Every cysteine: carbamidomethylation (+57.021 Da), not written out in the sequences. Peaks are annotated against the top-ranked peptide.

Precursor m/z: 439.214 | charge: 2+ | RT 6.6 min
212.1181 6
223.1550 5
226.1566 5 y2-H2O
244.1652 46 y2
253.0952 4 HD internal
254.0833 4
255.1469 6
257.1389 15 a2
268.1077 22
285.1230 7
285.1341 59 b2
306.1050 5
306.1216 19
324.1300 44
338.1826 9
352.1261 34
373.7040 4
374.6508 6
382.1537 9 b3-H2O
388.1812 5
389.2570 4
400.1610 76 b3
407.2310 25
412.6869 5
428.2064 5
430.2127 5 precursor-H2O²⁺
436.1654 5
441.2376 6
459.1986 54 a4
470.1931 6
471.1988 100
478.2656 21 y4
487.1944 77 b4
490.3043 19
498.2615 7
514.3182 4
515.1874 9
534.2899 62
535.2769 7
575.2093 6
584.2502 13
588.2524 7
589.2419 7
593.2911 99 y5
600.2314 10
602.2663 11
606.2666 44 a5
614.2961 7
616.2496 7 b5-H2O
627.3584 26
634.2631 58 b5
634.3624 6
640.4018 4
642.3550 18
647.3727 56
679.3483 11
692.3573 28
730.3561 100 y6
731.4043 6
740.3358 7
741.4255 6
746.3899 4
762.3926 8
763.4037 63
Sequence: FHDSFPK
Probability correct: 98%
Elemental formula: C42H56N10O11 | Bonds covered: 5 of 6 | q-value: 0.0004 | Precursor neutral mass: 876.413 Da

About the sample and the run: The sample is from Adineta vaga. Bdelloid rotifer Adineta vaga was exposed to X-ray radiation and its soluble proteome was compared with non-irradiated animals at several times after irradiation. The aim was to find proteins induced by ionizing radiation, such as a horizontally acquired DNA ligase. Recorded for this sample: material: whole animal soluble protein extract. The digestion used trypsin. Mass spectrometer: timsTOF Pro.